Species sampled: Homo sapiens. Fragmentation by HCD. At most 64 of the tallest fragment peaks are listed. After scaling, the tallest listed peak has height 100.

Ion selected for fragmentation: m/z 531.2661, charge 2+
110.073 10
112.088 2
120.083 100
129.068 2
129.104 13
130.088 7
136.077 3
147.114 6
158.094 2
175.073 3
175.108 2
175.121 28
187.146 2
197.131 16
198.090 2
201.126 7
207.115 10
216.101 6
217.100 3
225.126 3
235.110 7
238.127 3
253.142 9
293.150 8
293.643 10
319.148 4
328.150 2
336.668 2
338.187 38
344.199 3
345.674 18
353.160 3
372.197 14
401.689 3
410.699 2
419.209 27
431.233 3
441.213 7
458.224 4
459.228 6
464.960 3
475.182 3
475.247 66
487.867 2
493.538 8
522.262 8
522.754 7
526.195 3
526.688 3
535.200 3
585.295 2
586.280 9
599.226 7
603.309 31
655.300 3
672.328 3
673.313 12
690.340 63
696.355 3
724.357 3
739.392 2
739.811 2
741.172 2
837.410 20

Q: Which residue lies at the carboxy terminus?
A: R = arginine.

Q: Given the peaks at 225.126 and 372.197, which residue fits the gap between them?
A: A gap of 147.071 fits phenylalanine (F), residue mass 147.068.

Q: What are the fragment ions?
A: Imm-F at 120.083, y3 at 475.247, y5 at 690.340, y2 at 338.187, y4 at 603.309, y1 at 175.121, y6^2 at 419.209, y6 at 837.410, y5^2 at 345.674, a2 at 197.131, b3 at 372.197, y5-NH3 at 673.313, Imm-H at 110.073, b2-H2O at 207.115, y4-NH3^2 at 293.643, y4-NH3 at 586.280, parent-H2O^2 at 522.262, parent-NH3^2 at 522.754, internal-FS at 235.110, internal-SQ at 216.101, b4 at 459.228, y3-NH3 at 458.224, a6 at 696.355, a4 at 431.233, b6 at 724.357, y5-H2O at 672.328, internal-FS-H2O at 217.100, a3 at 344.199, b2 at 225.126, Imm-Y at 136.077, internal-SQH at 353.160, y5-H2O^2 at 336.668, y4-H2O at 585.295, y6-NH3^2 at 410.699, y1-NH3 at 158.094, Imm-R-NH3 at 112.088, internal-SQ-H2O at 198.090

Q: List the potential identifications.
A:
1. [Gln->pyro-Glu]-QLFSQHYR	near certain

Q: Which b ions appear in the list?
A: b2, b3, b4 and b6.

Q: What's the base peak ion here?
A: The peak at m/z 120.083 is assigned to Imm-F, which represents the immonium ion of phenylalanine.

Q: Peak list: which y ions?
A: y1, y2, y3, y4, y5 and y6.